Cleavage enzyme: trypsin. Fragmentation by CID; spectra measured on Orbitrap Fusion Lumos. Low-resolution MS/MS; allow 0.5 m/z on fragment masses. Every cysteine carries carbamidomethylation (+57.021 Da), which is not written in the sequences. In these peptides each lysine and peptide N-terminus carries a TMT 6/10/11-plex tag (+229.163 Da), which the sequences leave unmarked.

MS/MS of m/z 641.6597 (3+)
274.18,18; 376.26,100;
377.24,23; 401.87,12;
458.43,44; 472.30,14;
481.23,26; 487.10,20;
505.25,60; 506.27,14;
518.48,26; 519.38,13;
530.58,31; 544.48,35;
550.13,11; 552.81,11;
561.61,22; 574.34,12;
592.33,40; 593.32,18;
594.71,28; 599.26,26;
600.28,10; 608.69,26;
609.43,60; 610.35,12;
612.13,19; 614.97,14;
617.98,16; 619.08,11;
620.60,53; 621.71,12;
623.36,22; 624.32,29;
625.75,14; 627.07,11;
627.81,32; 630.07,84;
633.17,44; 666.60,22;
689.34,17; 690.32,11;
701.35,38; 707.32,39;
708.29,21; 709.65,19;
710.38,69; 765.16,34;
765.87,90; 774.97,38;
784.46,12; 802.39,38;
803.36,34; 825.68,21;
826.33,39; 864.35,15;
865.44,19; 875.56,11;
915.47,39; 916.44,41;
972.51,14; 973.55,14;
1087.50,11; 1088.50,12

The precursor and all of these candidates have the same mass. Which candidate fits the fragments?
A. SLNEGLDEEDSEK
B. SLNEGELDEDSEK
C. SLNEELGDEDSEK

Option C. Matching the b and y ions to the spectrum gives 8 for A, 9 for B and 12 for C.

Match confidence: very high
Peak identities: y1 (376.26) | y1 13C (377.24) | b6²⁺ (458.43) | y2 (505.25) | y2 13C (506.27) | b8²⁺ (544.48) | y8²⁺ (561.61) | y3-H2O (574.34) | y3 (592.33) | y3 13C (593.32) | b9²⁺ (608.69) | y9²⁺ (625.75) | b10²⁺ (666.60) | y4-H2O (689.34) | y4 (707.32) | y4 13C (708.29) | b5-H2O (784.46) | b5 (802.39) | b6 (915.47) | b7 (972.51) | b8 (1087.50)